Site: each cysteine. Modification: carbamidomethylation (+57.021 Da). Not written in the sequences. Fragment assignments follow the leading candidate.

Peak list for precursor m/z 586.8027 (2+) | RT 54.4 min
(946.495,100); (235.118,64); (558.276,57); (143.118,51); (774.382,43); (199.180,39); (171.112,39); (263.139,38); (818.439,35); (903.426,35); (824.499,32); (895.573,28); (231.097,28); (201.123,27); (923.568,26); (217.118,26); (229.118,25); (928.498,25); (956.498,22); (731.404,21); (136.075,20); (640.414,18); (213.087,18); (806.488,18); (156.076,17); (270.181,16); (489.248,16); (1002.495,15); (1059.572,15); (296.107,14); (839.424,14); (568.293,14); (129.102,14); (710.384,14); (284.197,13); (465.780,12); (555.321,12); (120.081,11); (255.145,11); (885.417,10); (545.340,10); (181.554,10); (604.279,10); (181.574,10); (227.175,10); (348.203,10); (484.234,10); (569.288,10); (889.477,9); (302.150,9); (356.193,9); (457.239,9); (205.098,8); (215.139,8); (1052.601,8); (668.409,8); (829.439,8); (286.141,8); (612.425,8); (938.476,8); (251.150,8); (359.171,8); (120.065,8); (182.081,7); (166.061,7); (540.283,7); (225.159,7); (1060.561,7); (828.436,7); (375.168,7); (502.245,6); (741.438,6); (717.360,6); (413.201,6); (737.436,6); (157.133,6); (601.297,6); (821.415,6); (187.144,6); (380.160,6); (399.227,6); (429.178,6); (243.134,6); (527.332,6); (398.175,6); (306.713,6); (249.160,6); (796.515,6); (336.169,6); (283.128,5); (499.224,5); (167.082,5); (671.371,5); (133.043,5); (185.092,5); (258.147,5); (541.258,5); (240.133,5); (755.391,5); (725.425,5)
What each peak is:
  156.076 y1
  255.145 y2
  356.193 y3
  457.239 y4
  604.279 y5
  717.360 y6
  774.382 y7
  903.426 y8
  1002.495 y9
  171.112 b2
  270.181 b3
  399.227 b4
  710.384 y7-CH4SO
  839.424 y8-CH4SO
  885.417 y8-H2O
  143.118 a2
First choice: GIVEGLM[+15.9949]TTVH (prob. 0.99)
Modifications: oxidation on M7 | Chemical formula: C50H85N13O17S | Theoretical neutral mass: 1171.5907 Da | Precursor error: +0.1 ppm | Share of listed intensity explained: 21% | Observed mass: 1171.591 Da | Termini: one end was not made by the enzyme

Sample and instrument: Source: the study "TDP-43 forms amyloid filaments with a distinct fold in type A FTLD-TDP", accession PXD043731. Sample: Homo sapiens. Proteolytic enzyme: chymotrypsin. Peptides were fragmented with HCD and the spectra were recorded on Orbitrap Eclipse.